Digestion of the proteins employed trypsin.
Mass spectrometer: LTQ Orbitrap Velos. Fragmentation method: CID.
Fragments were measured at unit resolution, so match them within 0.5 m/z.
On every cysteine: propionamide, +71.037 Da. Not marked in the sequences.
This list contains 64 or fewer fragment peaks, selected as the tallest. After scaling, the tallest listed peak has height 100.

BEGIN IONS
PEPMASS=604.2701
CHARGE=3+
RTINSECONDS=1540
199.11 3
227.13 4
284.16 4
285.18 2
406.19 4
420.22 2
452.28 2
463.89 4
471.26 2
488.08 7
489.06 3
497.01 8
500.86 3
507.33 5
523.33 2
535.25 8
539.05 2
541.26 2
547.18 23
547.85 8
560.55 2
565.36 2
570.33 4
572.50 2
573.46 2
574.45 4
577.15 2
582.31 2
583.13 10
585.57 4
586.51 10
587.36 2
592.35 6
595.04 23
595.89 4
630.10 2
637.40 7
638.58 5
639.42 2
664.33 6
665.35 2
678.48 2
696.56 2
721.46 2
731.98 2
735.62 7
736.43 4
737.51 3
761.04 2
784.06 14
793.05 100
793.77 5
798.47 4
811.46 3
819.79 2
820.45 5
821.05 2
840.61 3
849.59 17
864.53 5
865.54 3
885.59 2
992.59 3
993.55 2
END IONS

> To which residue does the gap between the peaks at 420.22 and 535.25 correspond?
Gap: 115.03 | Match: aspartate (D) | Residue mass: 115.03

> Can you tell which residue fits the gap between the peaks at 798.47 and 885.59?
Taking the difference yields 87.12, in agreement with serine (S), residue mass 87.03.

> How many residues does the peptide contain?
Length: 15 residues.

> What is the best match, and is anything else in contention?
- ILDNKDVSDM(+15.99)EDACR (confidence 0.99)

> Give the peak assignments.
199.11 [a2] | 227.13 [b2] | 420.22 [y3] | 463.89 [y7++] | 500.86 [b9++] | 507.33 [y8++] | 535.25 [y4] | 547.85 [y9-H2O++] | 574.45 [b10++] | 664.33 [y5] | 665.35 [y5 M+1] | 678.48 [y11++] | 784.06 [y13-H2O++] | 793.05 [y13++] | 798.47 [b7] | 811.46 [y6] | 849.59 [y14++] | 885.59 [b8]

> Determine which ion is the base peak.
mz=793.05; ion=y13++; description=the last 13 residues (DNKDVSDMEDACR), charge 2+

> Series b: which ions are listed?
b2, b7, b8, b9 and b10.